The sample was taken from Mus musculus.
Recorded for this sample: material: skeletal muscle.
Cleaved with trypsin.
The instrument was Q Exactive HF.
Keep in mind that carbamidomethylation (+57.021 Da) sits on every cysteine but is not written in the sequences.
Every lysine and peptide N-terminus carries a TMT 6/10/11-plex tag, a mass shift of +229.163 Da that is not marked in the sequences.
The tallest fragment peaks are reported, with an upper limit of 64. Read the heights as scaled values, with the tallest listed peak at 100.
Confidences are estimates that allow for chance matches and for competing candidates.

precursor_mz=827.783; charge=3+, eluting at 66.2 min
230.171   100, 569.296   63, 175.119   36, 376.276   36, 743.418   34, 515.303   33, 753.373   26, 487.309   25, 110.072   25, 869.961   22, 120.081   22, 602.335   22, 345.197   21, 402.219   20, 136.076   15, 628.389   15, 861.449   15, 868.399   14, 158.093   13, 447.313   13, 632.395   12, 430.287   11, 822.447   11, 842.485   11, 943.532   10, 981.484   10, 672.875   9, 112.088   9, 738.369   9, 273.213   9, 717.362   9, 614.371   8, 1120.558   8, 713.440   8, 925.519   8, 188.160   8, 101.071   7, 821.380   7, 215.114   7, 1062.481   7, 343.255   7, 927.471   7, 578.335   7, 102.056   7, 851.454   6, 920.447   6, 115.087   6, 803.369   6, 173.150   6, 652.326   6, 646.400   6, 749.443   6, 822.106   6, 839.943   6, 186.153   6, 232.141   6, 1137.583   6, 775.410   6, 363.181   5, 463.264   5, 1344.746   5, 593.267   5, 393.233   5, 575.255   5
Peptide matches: {"DGIIDKEDLRDTFAAMGR": "99%"}
PTMs: only the fixed ones; Molecular formula: C101[13C]8H179N27[15N]2O34S; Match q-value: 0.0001; Neutral mass: 2480.327 Da; Residues whose order the peaks leave open: K6-D8, L9-R10, F13-A15
Peaks accounted for:
- immonium E, 102.056
- immonium R-NH3, 112.088
- immonium F, 120.081
- y1-NH3, 158.093
- y1, 175.119
- y2-NH3, 215.114
- intact tag, 230.171
- y2, 232.141
- b1, 345.197
- y3, 363.181
- b2, 402.219
- a3, 487.309
- b3, 515.303
- y10^2, 569.296
- int(DKE), 602.335
- b4, 628.389
- y6, 652.326
- b8^2, 672.875
- int(DKED), 717.362
- b5, 743.418
- y7, 753.373
- precursor-NH3^3, 822.106
- precursor-NH3^3 13C, 822.447
- y13-NH3^2, 861.449
- y8, 868.399
- y13^2, 869.961
- y14^2, 927.471
- y10-NH3, 1120.558
- y10, 1137.583
- b8, 1344.746